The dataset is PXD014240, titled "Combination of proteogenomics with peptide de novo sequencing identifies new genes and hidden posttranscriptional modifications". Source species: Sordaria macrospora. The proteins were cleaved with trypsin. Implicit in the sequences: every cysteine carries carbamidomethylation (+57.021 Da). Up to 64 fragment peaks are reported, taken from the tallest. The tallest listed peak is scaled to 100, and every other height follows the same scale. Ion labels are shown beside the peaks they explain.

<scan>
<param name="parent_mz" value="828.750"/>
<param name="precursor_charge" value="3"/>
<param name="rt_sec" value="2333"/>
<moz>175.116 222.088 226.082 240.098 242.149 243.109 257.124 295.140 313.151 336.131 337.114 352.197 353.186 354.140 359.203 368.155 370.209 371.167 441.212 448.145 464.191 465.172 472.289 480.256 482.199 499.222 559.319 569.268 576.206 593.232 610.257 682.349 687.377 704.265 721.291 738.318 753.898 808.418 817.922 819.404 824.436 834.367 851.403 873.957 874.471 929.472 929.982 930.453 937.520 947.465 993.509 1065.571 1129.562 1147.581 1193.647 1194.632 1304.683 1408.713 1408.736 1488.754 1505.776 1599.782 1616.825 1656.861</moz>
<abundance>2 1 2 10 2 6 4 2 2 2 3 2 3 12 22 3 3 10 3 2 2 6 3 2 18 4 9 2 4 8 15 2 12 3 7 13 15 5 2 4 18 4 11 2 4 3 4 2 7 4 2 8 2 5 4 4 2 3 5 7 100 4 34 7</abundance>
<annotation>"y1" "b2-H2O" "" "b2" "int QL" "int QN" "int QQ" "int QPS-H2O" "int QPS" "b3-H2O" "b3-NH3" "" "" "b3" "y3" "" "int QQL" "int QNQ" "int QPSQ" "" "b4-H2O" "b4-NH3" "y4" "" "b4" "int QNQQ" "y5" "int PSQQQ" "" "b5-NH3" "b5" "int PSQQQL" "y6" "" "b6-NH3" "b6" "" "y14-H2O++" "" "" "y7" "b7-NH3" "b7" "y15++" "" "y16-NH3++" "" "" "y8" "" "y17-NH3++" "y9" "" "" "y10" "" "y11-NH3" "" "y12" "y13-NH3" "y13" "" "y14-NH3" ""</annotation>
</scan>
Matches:
#1 [Gln->pyro-Glu]-QQNQQQLQPSQQQLHQSLPSR [99%]
Molecular formula: C103H166N36O36; Backbone bonds with an ion: 17 of 20; From protein: Spermatogenesis-associated protein 20-like TRX domain-containing protein (SMACR_06007, A0A8S8ZDQ0); Protein positions: 25-45; Species: Sordaria macrospora; Precursor neutral mass: 2483.228 Da; Order not shown by the fragments: Q1-Q2, S10-Q11, P19-S20